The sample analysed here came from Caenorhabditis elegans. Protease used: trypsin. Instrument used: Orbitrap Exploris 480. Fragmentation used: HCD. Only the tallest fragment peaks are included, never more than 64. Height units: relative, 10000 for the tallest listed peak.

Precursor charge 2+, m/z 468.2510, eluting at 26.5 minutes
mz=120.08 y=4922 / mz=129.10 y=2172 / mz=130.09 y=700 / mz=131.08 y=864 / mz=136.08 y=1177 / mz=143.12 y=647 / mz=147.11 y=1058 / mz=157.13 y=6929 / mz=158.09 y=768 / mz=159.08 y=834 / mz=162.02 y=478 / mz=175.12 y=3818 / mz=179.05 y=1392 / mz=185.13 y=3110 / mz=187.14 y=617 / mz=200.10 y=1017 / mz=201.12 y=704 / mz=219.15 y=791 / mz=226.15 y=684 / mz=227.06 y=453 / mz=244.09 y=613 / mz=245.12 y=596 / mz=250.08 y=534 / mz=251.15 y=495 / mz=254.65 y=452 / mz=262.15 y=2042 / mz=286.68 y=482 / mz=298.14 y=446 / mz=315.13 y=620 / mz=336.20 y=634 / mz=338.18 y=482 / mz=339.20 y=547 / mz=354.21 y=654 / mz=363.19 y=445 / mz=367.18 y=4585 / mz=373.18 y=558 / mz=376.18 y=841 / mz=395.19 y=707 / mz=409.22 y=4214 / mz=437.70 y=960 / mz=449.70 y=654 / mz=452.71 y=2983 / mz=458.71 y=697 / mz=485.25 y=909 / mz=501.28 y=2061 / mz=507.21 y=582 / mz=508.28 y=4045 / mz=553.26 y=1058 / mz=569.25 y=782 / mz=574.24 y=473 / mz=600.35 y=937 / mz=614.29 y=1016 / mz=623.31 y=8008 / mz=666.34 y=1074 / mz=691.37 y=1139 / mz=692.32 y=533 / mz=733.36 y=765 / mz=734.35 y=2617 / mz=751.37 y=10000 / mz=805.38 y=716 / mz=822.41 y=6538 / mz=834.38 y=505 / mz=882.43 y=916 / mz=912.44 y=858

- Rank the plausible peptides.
  LAQDVFSR (prob. 99%)

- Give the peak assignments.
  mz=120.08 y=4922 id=Imm-F / mz=129.10 y=2172 id=? / mz=130.09 y=700 id=? / mz=131.08 y=864 id=? / mz=136.08 y=1177 id=? / mz=143.12 y=647 id=? / mz=147.11 y=1058 id=? / mz=157.13 y=6929 id=a2 / mz=158.09 y=768 id=y1-17 / mz=159.08 y=834 id=? / mz=162.02 y=478 id=? / mz=175.12 y=3818 id=y1 / mz=179.05 y=1392 id=? / mz=185.13 y=3110 id=b2 / mz=187.14 y=617 id=? / mz=200.10 y=1017 id=int. AQ / mz=201.12 y=704 id=? / mz=219.15 y=791 id=? / mz=226.15 y=684 id=? / mz=227.06 y=453 id=? / mz=244.09 y=613 id=int. QD / mz=245.12 y=596 id=y2-17 / mz=250.08 y=534 id=? / mz=251.15 y=495 id=? / mz=254.65 y=452 id=y4(2+) / mz=262.15 y=2042 id=y2 / mz=286.68 y=482 id=? / mz=298.14 y=446 id=? / mz=315.13 y=620 id=int. AQD / mz=336.20 y=634 id=? / mz=338.18 y=482 id=? / mz=339.20 y=547 id=? / mz=354.21 y=654 id=? / mz=363.19 y=445 id=? / mz=367.18 y=4585 id=y6-18(2+) / mz=373.18 y=558 id=? / mz=376.18 y=841 id=y6(2+) / mz=395.19 y=707 id=? / mz=409.22 y=4214 id=y3 / mz=437.70 y=960 id=? / mz=449.70 y=654 id=? / mz=452.71 y=2983 id=? / mz=458.71 y=697 id=? / mz=485.25 y=909 id=? / mz=501.28 y=2061 id=? / mz=507.21 y=582 id=? / mz=508.28 y=4045 id=y4 / mz=553.26 y=1058 id=? / mz=569.25 y=782 id=? / mz=574.24 y=473 id=? / mz=600.35 y=937 id=? / mz=614.29 y=1016 id=? / mz=623.31 y=8008 id=y5 / mz=666.34 y=1074 id=? / mz=691.37 y=1139 id=? / mz=692.32 y=533 id=? / mz=733.36 y=765 id=y6-18 / mz=734.35 y=2617 id=y6-17 / mz=751.37 y=10000 id=y6 / mz=805.38 y=716 id=y7-17 / mz=822.41 y=6538 id=y7 / mz=834.38 y=505 id=? / mz=882.43 y=916 id=? / mz=912.44 y=858 id=?